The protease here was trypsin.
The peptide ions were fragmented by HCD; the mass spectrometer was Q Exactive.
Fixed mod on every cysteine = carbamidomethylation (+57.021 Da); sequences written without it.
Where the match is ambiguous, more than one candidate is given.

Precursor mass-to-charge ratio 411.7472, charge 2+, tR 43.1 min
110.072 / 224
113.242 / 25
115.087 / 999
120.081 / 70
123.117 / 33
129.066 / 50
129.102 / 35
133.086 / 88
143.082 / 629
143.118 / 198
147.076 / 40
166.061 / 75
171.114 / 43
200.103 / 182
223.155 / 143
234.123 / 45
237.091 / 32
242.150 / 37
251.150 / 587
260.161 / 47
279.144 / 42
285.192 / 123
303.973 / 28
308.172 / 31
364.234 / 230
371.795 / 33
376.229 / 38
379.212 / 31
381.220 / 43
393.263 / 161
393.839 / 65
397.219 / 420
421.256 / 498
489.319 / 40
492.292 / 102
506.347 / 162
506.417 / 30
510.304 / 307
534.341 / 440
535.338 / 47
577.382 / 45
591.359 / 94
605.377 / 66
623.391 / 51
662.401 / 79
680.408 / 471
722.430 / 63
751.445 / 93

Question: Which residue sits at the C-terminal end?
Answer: Alanine, symbol A.

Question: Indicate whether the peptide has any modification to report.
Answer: None to report.

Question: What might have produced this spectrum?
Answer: AAGIIHLGA - 99%

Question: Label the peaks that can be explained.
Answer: 110.072 imm(H); 115.087 a2; 129.066 y2-H2O; 143.082 b2; 143.118 GI-CO internal; 147.076 y2; 171.114 GI internal; 200.103 b3; 223.155 IH-CO internal; 242.150 y3-H2O; 251.150 IH internal; 260.161 y3; 308.172 HLG internal; 364.234 IIH internal; 376.229 y8++; 379.212 y4-H2O; 397.219 y4; 421.256 GIIH internal; 510.304 y5; 623.391 y6; 680.408 y7; 751.445 y8

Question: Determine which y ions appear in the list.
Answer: y2, y3, y4, y5, y6, y7 and y8.

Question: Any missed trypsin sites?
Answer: No missed cleavages.

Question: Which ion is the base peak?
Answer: At m/z 115.087 the ion is a2, which denotes the first 2 residues (AA), charge 1+, minus CO.

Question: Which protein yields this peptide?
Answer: Adenylosuccinate lyase (ADSL, P30566), residues 102 to 110.